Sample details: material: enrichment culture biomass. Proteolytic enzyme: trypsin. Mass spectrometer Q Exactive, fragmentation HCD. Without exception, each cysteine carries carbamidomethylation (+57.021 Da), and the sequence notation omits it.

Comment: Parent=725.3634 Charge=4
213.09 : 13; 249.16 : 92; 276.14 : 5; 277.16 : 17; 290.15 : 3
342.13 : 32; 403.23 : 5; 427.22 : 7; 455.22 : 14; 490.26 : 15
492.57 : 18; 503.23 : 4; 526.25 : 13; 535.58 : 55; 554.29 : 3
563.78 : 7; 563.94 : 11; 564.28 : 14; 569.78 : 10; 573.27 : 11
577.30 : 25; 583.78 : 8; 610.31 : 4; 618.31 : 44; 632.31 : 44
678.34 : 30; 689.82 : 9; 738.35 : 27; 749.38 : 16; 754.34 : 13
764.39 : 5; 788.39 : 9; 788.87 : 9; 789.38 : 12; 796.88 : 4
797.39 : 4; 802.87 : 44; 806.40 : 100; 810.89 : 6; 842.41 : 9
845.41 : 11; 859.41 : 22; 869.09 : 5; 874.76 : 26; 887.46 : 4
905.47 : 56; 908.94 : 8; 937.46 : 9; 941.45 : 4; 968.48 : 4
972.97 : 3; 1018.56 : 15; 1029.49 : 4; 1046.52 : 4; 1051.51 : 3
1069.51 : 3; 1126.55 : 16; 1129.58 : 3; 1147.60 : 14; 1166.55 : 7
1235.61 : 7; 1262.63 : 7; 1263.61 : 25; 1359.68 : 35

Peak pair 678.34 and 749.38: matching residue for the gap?
Difference 71.04, in line with alanine (A) (residue mass 71.04).

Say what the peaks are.
290.15 y2+, 403.23 y3+, 490.26 y4+, 577.30 y5+, 678.34 y6+, 749.38 y7+, 806.40 y8+, 905.47 y9+, 1018.56 y10+, 1147.60 y11+, 1262.63 y12+, 1359.68 y13+, 842.41 y23+++, 874.76 y24+++, 277.16 b2+, 788.39 y8-H2O+, 789.38 y8-NH3+, 887.46 y9-H2O+, 1129.58 y11-H2O+, 249.16 a2+, 213.09 int PD, 342.13 int PDE, 455.22 int PDEI, 554.29 int PDEIV, 764.39 int PPFRHE

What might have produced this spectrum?
YLPPFRHEGFTGHPDEIVGATSSLDR
Confidence: 99%

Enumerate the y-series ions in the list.
y2, y3, y4, y5, y6, y7, y8, y9, y10, y11, y12, y13, y23 and y24.

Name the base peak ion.
m/z 806.40 corresponds to y8+, i.e. the last 8 residues (GATSSLDR), charge 1+.